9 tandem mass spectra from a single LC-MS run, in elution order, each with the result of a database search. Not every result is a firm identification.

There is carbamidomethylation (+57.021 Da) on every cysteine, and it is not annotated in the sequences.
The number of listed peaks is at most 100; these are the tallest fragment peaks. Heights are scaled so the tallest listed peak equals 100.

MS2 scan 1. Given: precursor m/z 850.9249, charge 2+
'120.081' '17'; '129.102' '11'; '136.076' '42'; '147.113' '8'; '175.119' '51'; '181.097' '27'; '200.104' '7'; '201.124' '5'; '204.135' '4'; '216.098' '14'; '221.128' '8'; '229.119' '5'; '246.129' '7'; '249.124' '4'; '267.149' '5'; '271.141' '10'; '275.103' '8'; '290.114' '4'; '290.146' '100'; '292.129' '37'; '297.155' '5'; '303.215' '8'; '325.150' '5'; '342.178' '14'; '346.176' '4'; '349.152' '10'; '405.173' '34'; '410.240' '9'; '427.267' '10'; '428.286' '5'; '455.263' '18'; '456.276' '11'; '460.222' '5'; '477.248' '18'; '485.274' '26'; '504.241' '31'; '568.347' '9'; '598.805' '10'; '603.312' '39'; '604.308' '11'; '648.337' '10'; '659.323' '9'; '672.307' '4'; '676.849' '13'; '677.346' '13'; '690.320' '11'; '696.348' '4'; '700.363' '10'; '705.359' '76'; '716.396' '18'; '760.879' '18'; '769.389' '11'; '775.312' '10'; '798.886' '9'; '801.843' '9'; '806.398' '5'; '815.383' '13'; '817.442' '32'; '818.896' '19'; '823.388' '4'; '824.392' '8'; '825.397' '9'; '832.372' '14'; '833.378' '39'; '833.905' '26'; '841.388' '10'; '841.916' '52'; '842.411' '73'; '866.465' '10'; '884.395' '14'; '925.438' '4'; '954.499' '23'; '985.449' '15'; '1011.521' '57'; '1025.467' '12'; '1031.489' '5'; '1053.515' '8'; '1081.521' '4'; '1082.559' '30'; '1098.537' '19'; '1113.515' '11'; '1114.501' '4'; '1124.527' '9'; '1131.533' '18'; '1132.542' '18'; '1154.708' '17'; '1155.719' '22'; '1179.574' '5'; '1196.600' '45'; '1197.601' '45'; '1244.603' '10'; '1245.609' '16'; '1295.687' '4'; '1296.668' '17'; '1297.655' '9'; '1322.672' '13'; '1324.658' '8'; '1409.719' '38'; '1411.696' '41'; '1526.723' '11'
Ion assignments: 136.076 is imm. Y | 175.119 is y1 | 271.141 is internal GVN | 275.103 is b2-NH3 | 290.146 is y2 | 292.129 is b2 | 342.178 is internal QGGV | 349.152 is b3 | 405.173 is y3 | 504.241 is y4 | 598.805 is y11++ | 603.312 is y5 | 648.337 is y12++ | 672.307 is b7-H2O | 676.849 is y13++ | 677.346 is y13++ M+1 | 690.320 is b7 | 696.348 is y14-H2O++ | 705.359 is y14++ | 716.396 is y6 | 760.879 is y15-NH3++ | 769.389 is y15++ | 817.442 is y7 | 841.916 is precursor-H2O++ | 842.411 is precursor-NH3++ | 884.395 is b9 | 954.499 is y8 | 985.449 is b10 | 1011.521 is y9 | 1082.559 is y10 | 1098.537 is b11 | 1196.600 is y11 | 1197.601 is b12 | 1296.668 is b13 | 1409.719 is y14 | 1411.696 is b14 | 1526.723 is b15
Rank 1: YQGGVNAGHTIVVDDR
Probability correct: 0.99
Monoisotopic mass: 1699.8278 Da | Matched intensity: 61%

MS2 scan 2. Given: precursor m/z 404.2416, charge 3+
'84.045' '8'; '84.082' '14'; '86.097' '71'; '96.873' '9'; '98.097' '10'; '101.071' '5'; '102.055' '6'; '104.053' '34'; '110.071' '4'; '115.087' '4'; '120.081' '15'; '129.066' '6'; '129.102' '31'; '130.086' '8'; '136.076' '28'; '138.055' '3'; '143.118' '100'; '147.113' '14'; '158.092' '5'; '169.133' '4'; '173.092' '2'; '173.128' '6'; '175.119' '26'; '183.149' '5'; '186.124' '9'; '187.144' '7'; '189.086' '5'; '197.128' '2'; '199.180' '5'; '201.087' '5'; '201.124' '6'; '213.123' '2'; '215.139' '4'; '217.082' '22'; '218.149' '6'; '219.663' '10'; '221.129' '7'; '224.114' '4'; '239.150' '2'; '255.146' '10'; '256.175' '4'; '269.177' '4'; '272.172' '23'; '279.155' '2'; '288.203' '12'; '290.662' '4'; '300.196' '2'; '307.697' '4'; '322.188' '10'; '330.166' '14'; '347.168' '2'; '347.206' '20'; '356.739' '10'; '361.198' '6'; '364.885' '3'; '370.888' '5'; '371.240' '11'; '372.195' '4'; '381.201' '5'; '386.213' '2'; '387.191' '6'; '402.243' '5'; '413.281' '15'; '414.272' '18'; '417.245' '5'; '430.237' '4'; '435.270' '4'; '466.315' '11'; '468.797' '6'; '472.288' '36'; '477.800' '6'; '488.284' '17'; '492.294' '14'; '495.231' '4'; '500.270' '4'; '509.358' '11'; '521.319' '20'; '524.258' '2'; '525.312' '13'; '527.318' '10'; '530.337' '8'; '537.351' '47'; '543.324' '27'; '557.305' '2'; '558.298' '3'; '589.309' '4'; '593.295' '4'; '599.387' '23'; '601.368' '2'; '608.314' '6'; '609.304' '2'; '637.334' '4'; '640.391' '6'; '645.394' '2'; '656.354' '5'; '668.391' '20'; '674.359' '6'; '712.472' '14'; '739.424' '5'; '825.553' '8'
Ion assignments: 86.097 is imm. L/I | 104.053 is imm. M | 120.081 is b2-NH3++ | 158.092 is y1-NH3 | 175.119 is y1 | 186.124 is y3++ | 239.150 is b2-NH3 | 255.146 is y2-NH3 | 256.175 is b2 | 269.177 is b5++ | 272.172 is y2 | 371.240 is y3 | 466.315 is b4 | 472.288 is y4 | 509.358 is a5 | 525.312 is y5-H2O | 537.351 is b5 | 543.324 is y5 | 656.354 is y6-H2O | 668.391 is b6 | 674.359 is y6 | 739.424 is b7
Rank 1: VRPIAMATVPR
Probability correct: 0.99
Monoisotopic mass: 1209.7016 Da | Matched intensity: 37%

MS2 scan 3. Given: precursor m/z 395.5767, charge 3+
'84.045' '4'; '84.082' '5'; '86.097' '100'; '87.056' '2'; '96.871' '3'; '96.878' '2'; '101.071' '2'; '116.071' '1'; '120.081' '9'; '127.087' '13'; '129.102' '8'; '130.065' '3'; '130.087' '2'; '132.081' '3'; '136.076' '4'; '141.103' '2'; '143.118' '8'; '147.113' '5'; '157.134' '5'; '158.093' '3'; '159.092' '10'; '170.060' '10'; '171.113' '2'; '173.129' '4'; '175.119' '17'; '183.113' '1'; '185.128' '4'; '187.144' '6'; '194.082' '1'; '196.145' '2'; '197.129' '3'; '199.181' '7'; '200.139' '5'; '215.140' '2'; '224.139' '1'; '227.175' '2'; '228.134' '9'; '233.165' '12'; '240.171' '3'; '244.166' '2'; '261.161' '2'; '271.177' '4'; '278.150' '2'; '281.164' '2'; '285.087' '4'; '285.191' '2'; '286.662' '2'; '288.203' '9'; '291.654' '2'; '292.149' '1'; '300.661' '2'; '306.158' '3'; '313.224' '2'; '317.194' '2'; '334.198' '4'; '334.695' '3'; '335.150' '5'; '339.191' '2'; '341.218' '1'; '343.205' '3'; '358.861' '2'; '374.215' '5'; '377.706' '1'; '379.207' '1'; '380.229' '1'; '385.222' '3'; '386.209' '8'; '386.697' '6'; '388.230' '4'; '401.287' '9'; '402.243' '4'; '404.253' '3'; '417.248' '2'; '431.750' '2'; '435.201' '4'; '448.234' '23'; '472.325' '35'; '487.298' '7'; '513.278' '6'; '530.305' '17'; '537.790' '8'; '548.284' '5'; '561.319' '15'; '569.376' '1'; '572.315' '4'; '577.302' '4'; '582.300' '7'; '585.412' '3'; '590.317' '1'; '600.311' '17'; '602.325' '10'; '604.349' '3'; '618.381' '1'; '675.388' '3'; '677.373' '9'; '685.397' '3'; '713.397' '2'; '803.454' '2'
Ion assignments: 84.045 is imm. Q-NH3 | 86.097 is imm. L/I | 101.071 is imm. Q | 127.087 is b2-NH3++ | 158.093 is y1-NH3 | 175.119 is y1 | 271.177 is y2-NH3 | 288.203 is y2 | 291.654 is b5-H2O++ | 292.149 is b5-NH3++ | 300.661 is b5++ | 385.222 is b3 | 401.287 is y3 | 472.325 is y4 | 513.278 is b4 | 572.315 is a5 | 582.300 is b5-H2O | 585.412 is y5 | 600.311 is b5 | 685.397 is a6 | 713.397 is b6
Rank 1: LRDQSIAIIR
Probability correct: 0.99
Monoisotopic mass: 1183.7037 Da | Matched intensity: 42%

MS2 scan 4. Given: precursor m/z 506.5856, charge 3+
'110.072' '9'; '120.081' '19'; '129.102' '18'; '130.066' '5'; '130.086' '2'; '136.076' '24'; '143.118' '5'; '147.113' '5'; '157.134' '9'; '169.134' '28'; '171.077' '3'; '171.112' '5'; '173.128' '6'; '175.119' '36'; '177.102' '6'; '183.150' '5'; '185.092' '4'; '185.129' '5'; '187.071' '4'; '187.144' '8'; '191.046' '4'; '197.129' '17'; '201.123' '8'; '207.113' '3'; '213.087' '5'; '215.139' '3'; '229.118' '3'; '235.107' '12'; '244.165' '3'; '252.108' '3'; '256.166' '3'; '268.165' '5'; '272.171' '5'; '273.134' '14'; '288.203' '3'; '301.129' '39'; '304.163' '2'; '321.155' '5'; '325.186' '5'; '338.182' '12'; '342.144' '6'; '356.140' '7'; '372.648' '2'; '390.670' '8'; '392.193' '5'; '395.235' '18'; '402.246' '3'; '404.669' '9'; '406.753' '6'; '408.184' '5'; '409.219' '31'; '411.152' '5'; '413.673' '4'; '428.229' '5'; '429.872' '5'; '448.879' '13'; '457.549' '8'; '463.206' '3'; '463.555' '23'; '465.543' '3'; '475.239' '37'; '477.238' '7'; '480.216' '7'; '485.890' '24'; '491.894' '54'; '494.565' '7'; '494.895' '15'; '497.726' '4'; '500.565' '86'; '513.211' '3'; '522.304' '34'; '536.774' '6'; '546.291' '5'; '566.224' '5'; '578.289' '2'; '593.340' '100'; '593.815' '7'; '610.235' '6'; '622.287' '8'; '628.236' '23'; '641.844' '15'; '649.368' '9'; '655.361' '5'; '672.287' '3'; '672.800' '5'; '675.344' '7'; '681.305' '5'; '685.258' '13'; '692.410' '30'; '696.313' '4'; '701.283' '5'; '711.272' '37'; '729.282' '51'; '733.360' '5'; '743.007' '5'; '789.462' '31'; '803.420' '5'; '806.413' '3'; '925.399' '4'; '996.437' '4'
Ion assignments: 110.072 is imm. H | 136.076 is imm. Y | 143.118 is internal VA-CO | 157.134 is internal AI-CO | 169.134 is internal PV-CO | 171.112 is internal VA | 175.119 is y1 | 185.092 is internal PD-CO | 185.129 is internal AI | 197.129 is internal PV | 207.113 is internal AY-CO | 213.087 is internal PD | 235.107 is internal AY | 256.166 is internal AIA | 268.165 is internal PVA | 273.134 is a2 | 301.129 is b2 | 321.155 is y2-NH3 | 338.182 is y2 | 356.140 is b6-H2O++ | 392.193 is y3-NH3 | 395.235 is y7++ | 404.669 is b7-H2O++ | 409.219 is y3 | 413.673 is b7++ | 463.206 is b8++ | 513.211 is b4 | 522.304 is y4 | 593.340 is y5 | 628.236 is b5 | 692.410 is y6 | 711.272 is b6-H2O | 729.282 is b6 | 789.462 is y7 | 925.399 is b8 | 996.437 is b9
Rank 1: HYPDDTPVAIAYR
Probability correct: 0.99
Monoisotopic mass: 1516.7310 Da | Matched intensity: 52%

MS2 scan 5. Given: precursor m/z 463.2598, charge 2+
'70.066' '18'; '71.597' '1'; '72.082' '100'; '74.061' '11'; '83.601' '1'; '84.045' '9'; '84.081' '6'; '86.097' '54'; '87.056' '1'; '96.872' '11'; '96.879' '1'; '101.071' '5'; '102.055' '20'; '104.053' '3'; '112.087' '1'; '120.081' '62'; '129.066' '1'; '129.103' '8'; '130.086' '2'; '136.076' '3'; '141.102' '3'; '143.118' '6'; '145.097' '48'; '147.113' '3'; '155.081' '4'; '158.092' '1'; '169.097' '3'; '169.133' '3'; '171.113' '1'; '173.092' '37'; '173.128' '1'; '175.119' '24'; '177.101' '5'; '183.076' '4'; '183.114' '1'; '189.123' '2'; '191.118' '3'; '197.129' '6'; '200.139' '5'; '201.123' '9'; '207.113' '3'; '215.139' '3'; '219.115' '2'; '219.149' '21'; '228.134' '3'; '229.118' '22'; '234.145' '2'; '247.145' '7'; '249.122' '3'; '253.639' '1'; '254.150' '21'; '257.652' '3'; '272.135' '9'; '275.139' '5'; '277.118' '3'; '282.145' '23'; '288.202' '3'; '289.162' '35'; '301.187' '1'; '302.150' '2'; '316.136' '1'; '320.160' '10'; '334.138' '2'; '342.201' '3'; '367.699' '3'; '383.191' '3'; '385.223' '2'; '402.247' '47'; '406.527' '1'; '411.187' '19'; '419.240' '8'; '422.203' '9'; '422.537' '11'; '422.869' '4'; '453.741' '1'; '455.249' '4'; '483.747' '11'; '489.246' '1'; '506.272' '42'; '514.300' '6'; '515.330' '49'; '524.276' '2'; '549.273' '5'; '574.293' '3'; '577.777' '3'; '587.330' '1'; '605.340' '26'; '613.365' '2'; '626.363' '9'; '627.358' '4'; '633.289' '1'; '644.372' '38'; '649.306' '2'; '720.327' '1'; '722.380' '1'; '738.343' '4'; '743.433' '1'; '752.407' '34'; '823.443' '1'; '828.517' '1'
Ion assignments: 72.082 is imm. V | 84.045 is a1 | 86.097 is imm. L/I | 101.071 is imm. Q | 112.087 is imm. R-NH3 | 155.081 is a2 | 158.092 is y1-NH3 | 175.119 is y1 | 183.076 is b2 | 254.150 is a3 | 282.145 is b3 | 288.202 is y2 | 626.363 is y5-H2O | 644.372 is y5 | 743.433 is y6
Rank 1: [Gln->pyro-Glu]-QAVLDQLR
Probability correct: 0.80

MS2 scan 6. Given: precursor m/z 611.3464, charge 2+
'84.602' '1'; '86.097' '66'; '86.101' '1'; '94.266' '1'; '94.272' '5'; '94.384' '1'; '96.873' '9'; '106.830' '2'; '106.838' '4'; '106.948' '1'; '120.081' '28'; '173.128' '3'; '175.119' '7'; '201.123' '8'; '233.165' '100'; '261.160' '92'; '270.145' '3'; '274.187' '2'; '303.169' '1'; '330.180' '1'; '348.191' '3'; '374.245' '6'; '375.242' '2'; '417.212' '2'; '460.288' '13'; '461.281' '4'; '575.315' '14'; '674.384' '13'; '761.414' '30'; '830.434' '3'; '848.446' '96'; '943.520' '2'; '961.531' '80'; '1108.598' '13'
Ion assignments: 86.097 is imm. L/I | 120.081 is imm. F | 173.128 is internal IS-CO | 175.119 is y1 | 201.123 is internal IS | 233.165 is a2 | 261.160 is b2 | 274.187 is y2 | 330.180 is internal FIS-H2O | 348.191 is internal FIS | 374.245 is b3 | 460.288 is y4 | 575.315 is y5 | 674.384 is y6 | 761.414 is y7 | 830.434 is y8-H2O | 848.446 is y8 | 943.520 is y9-H2O | 961.531 is y9 | 1108.598 is y10
Rank 1: IFISSVDSVVR
Probability correct: 0.99
Monoisotopic mass: 1220.6765 Da | Matched intensity: 94%

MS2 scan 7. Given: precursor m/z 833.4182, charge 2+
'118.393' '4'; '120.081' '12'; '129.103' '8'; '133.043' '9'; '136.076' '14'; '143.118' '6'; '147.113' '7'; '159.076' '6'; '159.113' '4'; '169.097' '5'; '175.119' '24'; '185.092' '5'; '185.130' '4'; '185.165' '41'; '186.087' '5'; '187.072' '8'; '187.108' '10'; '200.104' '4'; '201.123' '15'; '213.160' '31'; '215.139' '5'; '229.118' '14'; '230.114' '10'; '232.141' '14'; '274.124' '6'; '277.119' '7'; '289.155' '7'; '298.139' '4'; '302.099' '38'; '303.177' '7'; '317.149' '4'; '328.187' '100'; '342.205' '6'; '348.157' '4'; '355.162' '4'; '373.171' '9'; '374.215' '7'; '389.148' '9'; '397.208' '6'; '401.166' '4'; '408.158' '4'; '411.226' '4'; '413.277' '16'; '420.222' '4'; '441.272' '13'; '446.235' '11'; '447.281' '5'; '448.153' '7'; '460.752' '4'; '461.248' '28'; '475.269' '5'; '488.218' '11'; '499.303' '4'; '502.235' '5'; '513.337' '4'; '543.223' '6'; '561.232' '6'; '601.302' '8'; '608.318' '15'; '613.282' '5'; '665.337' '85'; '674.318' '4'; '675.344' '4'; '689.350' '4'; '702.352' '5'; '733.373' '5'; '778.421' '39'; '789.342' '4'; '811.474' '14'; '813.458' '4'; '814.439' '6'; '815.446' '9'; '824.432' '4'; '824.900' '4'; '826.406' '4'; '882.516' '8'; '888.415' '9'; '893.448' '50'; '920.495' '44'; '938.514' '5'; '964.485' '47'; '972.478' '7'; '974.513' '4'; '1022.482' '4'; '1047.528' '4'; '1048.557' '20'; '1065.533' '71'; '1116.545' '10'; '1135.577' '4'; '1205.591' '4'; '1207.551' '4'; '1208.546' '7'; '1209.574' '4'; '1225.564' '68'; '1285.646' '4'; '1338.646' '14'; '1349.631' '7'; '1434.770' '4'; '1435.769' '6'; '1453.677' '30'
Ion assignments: 120.081 is imm. F | 133.043 is imm. C(cam) | 159.076 is internal SA | 175.119 is y1 | 185.165 is a2 | 187.072 is internal AD | 200.104 is internal AQ | 201.123 is internal LD-CO | 213.160 is b2 | 229.118 is internal LD | 274.124 is internal LC | 303.177 is y2 | 328.187 is b3 | 342.205 is internal LDL | 374.215 is y3 | 389.148 is internal DLC | 413.277 is a4 | 441.272 is b4 | 448.153 is internal CTAD | 461.248 is y4 | 502.235 is internal LDLC | 601.302 is b5 | 608.318 is y5 | 613.282 is y11++ | 665.337 is y6 | 702.352 is b6 | 778.421 is y7 | 824.900 is precursor-NH3++ | 888.415 is b8 | 893.448 is y8 | 964.485 is y9 | 1047.528 is y10-H2O | 1065.533 is y10 | 1205.591 is b11 | 1207.551 is y11-H2O | 1208.546 is y11-NH3 | 1225.564 is y11 | 1338.646 is y12 | 1453.677 is y13
Rank 1: VLDLCTADIGFSAQR
Probability correct: 0.99
Monoisotopic mass: 1664.8192 Da | Matched intensity: 65%

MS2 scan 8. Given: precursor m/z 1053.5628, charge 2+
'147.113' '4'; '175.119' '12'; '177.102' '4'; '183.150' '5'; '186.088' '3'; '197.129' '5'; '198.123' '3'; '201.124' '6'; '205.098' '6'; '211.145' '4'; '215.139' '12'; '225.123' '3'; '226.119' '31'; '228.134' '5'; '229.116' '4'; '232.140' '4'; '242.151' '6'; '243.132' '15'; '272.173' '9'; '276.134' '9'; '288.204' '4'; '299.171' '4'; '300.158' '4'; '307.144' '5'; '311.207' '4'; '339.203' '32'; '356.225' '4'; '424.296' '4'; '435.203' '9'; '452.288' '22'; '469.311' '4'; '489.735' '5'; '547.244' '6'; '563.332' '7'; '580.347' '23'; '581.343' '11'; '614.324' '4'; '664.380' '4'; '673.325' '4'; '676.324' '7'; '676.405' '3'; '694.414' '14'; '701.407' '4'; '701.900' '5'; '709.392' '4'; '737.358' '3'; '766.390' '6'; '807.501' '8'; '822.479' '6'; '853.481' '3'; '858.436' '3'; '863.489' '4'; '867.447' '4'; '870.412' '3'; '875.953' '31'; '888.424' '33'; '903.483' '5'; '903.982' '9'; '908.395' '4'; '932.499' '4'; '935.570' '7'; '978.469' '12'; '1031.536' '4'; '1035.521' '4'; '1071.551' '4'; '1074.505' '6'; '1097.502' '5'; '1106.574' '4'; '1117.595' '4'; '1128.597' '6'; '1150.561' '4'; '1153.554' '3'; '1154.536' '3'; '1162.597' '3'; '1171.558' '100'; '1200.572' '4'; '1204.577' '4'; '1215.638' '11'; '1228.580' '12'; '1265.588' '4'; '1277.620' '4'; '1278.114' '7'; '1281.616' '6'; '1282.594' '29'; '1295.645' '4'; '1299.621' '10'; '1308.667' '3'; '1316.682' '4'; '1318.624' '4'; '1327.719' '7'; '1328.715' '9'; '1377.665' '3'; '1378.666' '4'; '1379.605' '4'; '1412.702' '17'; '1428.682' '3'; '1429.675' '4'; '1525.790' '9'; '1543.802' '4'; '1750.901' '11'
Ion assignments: 147.113 is y1 | 183.150 is internal LP-CO | 186.088 is internal QG | 198.123 is internal PQ-CO | 201.124 is internal DL-CO | 211.145 is internal LP | 215.139 is a2 | 225.123 is b2-H2O | 226.119 is internal PQ | 229.116 is internal DL | 242.151 is internal QL | 243.132 is b2 | 299.171 is internal LQG | 307.144 is y2 | 339.203 is internal LPQ | 435.203 is y4 | 452.288 is internal LLPQ | 580.347 is internal PQLLQ | 676.405 is b6-H2O | 694.414 is b6 | 737.358 is internal PWPDLQ | 807.501 is b7 | 867.447 is y15-NH3++ | 870.412 is y8-H2O | 875.953 is y15++ | 888.424 is y8 | 932.499 is y16++ | 1074.505 is y9 | 1153.554 is y10-H2O | 1154.536 is y10-NH3 | 1171.558 is y10 | 1281.616 is y11-H2O | 1282.594 is y11-NH3 | 1299.621 is y11 | 1412.702 is y12 | 1525.790 is y13 | 1750.901 is y15
Rank 1: ELLPQLLQPWPDLQGACK
Probability correct: 0.99
Monoisotopic mass: 2105.0979 Da | Matched intensity: 59%

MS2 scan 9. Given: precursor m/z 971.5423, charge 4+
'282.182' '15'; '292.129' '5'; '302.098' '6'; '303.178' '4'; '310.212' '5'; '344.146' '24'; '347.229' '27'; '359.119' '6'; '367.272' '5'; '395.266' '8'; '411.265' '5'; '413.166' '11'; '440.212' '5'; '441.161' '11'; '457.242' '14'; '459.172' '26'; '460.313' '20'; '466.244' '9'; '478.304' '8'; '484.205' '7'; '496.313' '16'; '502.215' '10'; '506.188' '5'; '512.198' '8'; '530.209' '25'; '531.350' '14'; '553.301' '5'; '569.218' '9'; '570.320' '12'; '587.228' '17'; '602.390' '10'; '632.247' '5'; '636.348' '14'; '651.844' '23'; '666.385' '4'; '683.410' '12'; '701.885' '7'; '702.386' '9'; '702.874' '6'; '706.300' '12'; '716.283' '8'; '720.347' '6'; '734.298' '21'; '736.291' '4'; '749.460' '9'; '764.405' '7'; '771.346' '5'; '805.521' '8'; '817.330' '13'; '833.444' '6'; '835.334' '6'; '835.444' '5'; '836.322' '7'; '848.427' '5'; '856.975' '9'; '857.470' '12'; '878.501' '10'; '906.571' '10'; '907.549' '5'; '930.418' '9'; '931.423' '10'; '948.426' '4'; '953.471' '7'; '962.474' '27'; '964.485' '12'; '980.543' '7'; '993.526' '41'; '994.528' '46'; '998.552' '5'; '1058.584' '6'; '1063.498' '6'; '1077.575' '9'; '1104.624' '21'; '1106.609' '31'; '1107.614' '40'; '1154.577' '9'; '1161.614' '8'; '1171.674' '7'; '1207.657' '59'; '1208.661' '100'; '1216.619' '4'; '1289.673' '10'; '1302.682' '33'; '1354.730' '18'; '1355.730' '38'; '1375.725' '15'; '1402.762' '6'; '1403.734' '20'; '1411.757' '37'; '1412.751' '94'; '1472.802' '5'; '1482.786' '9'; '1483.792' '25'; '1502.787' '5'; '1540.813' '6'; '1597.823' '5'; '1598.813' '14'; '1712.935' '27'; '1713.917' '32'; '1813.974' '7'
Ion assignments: 282.182 is internal PLA | 303.178 is y2 | 310.212 is internal VPL | 395.266 is internal PLAI | 440.212 is b5-NH3 | 457.242 is b5 | 466.244 is y3 | 496.313 is internal PLAIT | 553.301 is b6-NH3 | 570.320 is b6 | 636.348 is y5 | 651.844 is y11++ | 666.385 is b7-NH3 | 683.410 is b7 | 764.405 is y6 | 835.444 is y7 | 856.975 is y15++ | 857.470 is y15++ M+1 | 964.485 is y8 | 980.543 is b10-H2O | 998.552 is b10 | 1077.575 is y9 | 1104.624 is y20++ | 1161.614 is b11 | 1289.673 is b12 | 1302.682 is y11 | 1402.762 is b13 | 1403.734 is y12 | 1502.787 is y13 | 1712.935 is y15 | 1813.974 is y16
Rank 1: AATNVLIDSLYQLSSVPLAITPLVTPQLEAQGLYQR
Probability correct: 0.99
Monoisotopic mass: 3882.1143 Da | Matched intensity: 24%

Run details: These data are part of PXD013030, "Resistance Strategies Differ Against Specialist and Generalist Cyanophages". Experimental condition: organism: Synechococcus; treatment: cyanophage infection. For digestion, trypsin was used. MS2 spectra: HCD, acquired on Q Exactive.